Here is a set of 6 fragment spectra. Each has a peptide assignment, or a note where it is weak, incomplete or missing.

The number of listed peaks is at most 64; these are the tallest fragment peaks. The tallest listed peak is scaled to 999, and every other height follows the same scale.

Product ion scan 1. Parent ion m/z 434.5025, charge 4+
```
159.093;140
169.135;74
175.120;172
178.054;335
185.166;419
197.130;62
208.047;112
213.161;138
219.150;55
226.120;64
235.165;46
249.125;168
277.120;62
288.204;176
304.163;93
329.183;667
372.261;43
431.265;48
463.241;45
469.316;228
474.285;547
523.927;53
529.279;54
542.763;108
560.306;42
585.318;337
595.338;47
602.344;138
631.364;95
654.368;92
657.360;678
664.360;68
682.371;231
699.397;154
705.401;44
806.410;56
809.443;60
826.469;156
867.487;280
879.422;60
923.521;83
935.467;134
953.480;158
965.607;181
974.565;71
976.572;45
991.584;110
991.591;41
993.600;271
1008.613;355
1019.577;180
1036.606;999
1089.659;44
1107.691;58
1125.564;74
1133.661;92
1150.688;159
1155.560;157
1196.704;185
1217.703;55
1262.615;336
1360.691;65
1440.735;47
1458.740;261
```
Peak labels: 159.093 is immonium W, 175.120 is y1, 288.204 is y2, 474.285 is y3, 585.318 is y4-NH3, 602.344 is y4, 631.364 is b10++, 654.368 is y10++, 682.371 is y5-NH3, 699.397 is y5, 809.443 is b6-NH3, 826.469 is b6, 923.521 is b7, 1008.613 is a8, 1019.577 is b8-NH3, 1036.606 is b8, 1133.661 is b9
Match: K[Carbamyl]QKQNRPIPQWIR (confidence 40%) or KQK[Carbamyl]QNRPIPQWIR (confidence 35%) or [Carbamyl]-KQKQNRPIPQWIR (confidence 10%)

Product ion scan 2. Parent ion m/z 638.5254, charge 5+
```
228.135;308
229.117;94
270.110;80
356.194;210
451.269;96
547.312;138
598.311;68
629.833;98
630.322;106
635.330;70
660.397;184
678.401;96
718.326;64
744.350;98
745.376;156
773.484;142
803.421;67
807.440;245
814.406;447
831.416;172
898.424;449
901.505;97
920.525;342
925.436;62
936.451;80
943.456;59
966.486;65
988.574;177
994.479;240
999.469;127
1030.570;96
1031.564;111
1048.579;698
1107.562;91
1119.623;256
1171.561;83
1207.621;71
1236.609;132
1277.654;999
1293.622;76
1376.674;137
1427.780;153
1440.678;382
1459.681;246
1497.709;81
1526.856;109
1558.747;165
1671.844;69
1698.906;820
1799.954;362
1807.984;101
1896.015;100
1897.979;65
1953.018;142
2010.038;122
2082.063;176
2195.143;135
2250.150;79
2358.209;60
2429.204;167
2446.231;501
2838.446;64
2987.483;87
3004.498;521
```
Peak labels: 718.326 is b6, 744.350 is y6, 745.376 is b13-H2O++, 803.421 is a7, 831.416 is b7, 898.424 is y8, 966.486 is a8, 994.479 is b8, 999.469 is y9, 1107.562 is b9, 1236.609 is b10, 1293.622 is b11, 1376.674 is b12-H2O, 1440.678 is y13, 1953.018 is y18, 2082.063 is y19, 2195.143 is y20, 2358.209 is y21, 2987.483 is y26-NH3, 3004.498 is y26
Match: ALSDH[Carbamidomethyl]HIYLEGTLLKPNMVTPGHAC[Carbamidomethyl]TQK (confidence 15%) or ALSDHH[Carbamidomethyl]IYLEGTLLKPNMVTPGHAC[Carbamidomethyl]TQK (confidence 15%)

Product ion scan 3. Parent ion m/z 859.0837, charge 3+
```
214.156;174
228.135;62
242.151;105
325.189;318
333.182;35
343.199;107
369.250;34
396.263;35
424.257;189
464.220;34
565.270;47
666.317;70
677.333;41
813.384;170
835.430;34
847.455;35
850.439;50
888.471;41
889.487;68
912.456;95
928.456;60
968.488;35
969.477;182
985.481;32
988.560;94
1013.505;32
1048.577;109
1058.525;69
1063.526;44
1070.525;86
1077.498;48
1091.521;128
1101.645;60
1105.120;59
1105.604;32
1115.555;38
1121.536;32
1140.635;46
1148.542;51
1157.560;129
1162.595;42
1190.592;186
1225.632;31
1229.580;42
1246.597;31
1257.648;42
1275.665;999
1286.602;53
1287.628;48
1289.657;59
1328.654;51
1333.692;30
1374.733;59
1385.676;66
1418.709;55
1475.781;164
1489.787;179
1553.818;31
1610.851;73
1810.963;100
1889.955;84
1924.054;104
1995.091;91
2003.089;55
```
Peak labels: 333.182 is y2, 464.220 is y3, 565.270 is y4, 666.317 is y5, 813.384 is y6, 912.456 is y7, 928.456 is b9, 969.477 is y8, 1063.526 is a10, 1070.525 is y9, 1091.521 is b10, 1157.560 is y10, 1162.595 is a11, 1190.592 is b11, 1286.602 is y11, 1289.657 is b12, 1385.676 is y12, 1418.709 is b13
Match: IKWGDAGAEYVVESTGVFTTME[Carbamidomethyl]K (confidence 50%) or IKWGDAGAEYVVESTGVFTTMEK[Carbamidomethyl] (confidence 15%) or IKWGDAGAEYVVESTGVFTTM[Carbamidomethyl]EK (confidence 10%)

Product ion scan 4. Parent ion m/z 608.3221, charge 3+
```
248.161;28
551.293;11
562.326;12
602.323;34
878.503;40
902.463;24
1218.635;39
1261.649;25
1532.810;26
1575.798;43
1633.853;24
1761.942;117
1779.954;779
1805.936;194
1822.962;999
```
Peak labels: 248.161 is y2, 562.326 is y5, 602.323 is prec-H2O+++, 902.463 is y8, 1261.649 is b10, 1575.798 is b13, 1822.962 is prec
Match: [Carbamyl]-RRPENPKPQDGKETK (confidence 25%) or RRPENPK[Carbamyl]PQDGKETK (confidence 10%)

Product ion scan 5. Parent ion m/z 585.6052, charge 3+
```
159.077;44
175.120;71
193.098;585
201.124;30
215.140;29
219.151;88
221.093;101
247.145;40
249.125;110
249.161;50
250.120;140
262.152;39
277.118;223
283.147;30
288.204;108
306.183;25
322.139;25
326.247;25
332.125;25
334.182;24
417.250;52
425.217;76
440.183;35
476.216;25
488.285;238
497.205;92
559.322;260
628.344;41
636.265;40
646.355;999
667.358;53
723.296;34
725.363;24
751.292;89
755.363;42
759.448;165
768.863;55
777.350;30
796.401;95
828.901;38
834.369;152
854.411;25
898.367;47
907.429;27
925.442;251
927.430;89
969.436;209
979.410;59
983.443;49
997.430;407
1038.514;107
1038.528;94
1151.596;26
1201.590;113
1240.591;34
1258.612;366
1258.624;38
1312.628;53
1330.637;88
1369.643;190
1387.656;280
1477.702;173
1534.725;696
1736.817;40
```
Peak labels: no assignments
Match: no peptide assigned

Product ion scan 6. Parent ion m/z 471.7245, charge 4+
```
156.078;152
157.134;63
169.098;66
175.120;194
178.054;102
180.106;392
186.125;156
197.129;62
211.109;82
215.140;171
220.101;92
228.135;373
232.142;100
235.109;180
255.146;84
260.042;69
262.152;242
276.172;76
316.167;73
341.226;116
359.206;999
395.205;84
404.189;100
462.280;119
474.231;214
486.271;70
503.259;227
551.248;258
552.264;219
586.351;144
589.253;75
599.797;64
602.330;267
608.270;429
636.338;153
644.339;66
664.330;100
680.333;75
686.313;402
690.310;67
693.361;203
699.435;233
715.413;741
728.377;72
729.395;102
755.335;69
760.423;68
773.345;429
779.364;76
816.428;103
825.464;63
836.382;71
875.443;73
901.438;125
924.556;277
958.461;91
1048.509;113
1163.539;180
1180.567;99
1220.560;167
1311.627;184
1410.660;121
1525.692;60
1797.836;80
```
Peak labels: 175.120 is y1, 180.106 is y3++, 262.152 is y2, 359.206 is y3, 474.231 is y4, 599.797 is b10++, 608.270 is b5, 686.313 is y6, 755.335 is y7-H2O, 773.345 is y7, 836.382 is b7, 901.438 is y8, 1048.509 is y9, 1163.539 is y10, 1180.567 is b10-H2O, 1410.660 is b12, 1525.692 is b13
Match: [Carbamidomethyl]-SGKYDLDFKSPDDPSR (confidence 30%) or SGKYDLD[Carbamidomethyl]FKSPDDPSR (confidence 20%) or SGKYDLDFK[Carbamidomethyl]SPDDPSR (confidence 10%) or SGK[Carbamidomethyl]YDLDFKSPDDPSR (confidence 5%)

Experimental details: Sample: Homo sapiens. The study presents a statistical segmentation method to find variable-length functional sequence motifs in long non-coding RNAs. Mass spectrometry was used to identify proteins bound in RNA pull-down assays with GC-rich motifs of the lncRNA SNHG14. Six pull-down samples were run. Proteolysis was carried out with trypsin. The spectra were recorded on Orbitrap Exploris 480. These are deconvoluted peaks, so an ion of higher charge, the precursor included, can appear at its 1+ m/z.